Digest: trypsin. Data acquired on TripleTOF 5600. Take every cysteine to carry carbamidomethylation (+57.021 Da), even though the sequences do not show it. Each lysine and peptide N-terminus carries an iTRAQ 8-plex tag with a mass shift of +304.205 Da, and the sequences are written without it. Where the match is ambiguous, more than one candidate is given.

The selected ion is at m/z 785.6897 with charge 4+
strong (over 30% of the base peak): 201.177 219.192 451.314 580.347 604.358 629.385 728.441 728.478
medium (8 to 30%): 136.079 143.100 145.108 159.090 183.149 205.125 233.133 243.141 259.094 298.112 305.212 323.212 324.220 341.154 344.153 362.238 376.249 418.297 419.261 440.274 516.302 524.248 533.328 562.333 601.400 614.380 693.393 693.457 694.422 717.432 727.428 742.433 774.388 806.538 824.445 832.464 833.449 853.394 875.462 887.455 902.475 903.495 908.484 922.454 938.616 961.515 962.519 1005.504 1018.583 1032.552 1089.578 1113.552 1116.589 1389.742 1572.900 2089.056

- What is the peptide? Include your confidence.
  GPGLVPLLGIDVWEHAYYLQYK 99%

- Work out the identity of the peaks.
  451.314: y1; 629.385: b4; 362.238: b1; 159.090: Imm-W; 742.433: y3; 614.380: y2; 2089.056: y14; 1389.742: y8; 938.616: b7; 516.302: b3; 902.475: y11(2+); 1018.583: y5; 305.212: tag ion

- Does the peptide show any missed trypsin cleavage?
  No.

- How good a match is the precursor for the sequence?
  Theoretical m/z = 785.6915, thus error = -2.2 ppm.

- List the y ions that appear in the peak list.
  y1, y2, y3, y5, y8, y11 and y14.